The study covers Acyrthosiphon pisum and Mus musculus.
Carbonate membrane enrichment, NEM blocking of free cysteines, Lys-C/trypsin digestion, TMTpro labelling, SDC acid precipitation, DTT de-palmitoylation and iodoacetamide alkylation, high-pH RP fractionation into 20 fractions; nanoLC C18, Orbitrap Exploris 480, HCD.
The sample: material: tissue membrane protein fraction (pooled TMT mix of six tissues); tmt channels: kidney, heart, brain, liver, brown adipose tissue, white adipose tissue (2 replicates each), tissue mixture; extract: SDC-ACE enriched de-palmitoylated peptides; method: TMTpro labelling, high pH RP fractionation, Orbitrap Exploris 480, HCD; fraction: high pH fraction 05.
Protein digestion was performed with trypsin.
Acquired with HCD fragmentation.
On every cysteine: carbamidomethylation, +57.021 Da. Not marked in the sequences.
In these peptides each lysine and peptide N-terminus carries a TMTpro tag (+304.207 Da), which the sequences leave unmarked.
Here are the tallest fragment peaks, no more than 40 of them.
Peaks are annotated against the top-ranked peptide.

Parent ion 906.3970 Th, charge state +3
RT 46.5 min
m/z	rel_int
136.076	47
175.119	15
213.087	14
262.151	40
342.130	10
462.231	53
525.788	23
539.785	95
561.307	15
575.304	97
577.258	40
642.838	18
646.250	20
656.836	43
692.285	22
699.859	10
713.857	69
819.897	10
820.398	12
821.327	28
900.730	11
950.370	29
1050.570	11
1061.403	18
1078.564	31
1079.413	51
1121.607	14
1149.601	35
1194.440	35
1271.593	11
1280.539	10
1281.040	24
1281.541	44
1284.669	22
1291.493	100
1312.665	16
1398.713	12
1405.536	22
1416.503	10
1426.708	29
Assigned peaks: Y immonium (136.076), y1 (175.119), int PD (213.087), y2 (262.151), int PDE (342.130), y4 (462.231), b7++ (539.785), b8++ (575.304), y5 (577.258), y11++ (646.250), b9++ (656.836), y6 (692.285), b10++ (713.857), b12++ (819.897), b12++ isotope (820.398), y7 (821.327), p-NH3+++ (900.730), y8 (950.370), a7 (1050.570), y9-H2O (1061.403), b7 (1078.564), y9 (1079.413), a8 (1121.607), b8 (1149.601), y10 (1194.440), a9 (1284.669), y11 (1291.493), b9 (1312.665), a10 (1398.713), y12 (1405.536), b10 (1426.708)
Best match: RASVCAEAYNPDEEEDDAESR
Chance of being right: 90%
Monoisotopic mass: 2716.1843 Da | Error: -5.6 ppm | Explained intensity: 86% | Protein: cAMP-dependent protein kinase type II-beta regulatory subunit (Prkar2b, P31324) | Position in protein: 110-130 | Measured neutral mass: 2716.169 Da